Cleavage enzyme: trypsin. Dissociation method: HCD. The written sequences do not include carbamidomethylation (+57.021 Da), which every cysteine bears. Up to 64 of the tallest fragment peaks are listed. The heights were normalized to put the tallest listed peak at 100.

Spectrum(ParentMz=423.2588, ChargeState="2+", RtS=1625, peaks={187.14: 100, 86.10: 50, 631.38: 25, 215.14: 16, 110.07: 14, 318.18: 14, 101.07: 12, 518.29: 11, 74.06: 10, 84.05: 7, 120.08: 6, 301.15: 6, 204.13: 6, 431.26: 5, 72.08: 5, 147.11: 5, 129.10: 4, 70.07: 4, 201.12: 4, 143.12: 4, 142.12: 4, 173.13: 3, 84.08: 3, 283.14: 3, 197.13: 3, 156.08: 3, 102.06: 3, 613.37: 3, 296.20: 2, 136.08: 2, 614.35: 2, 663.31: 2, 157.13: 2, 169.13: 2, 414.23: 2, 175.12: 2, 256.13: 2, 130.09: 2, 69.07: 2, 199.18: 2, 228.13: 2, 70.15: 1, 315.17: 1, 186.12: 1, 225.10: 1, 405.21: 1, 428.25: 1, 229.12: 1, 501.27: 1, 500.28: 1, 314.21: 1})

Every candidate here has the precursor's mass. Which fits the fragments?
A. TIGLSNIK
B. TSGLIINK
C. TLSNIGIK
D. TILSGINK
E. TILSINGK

Option E. Count of matched b and y ions: 3 for A, 1 for B, 3 for C, 5 for D and 7 for E.

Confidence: 0.99
Peak identities: a(2) = 187.14; imm(L/I) = 86.10; y(6) = 631.38; b(2) = 215.14; y(3) = 318.18; y(5) = 518.29; a(1) = 74.06; y(3)-NH3 = 301.15; y(2) = 204.13; y(4) = 431.26; y(1) = 147.11; y(1)-H2O = 129.10; internal LS = 201.12; internal LS-CO = 173.13; imm(K-NH3) = 84.08; b(2)-H2O = 197.13; y(6)-H2O = 613.37; internal ILS-H2O = 296.20; y(6)-NH3 = 614.35; y(4)-NH3 = 414.23; y(1)-NH3 = 130.09; internal IN = 228.13; internal SIN = 315.17; y(2)-H2O = 186.12; internal LSIN = 428.25; y(5)-NH3 = 501.27; y(5)-H2O = 500.28; internal ILS = 314.21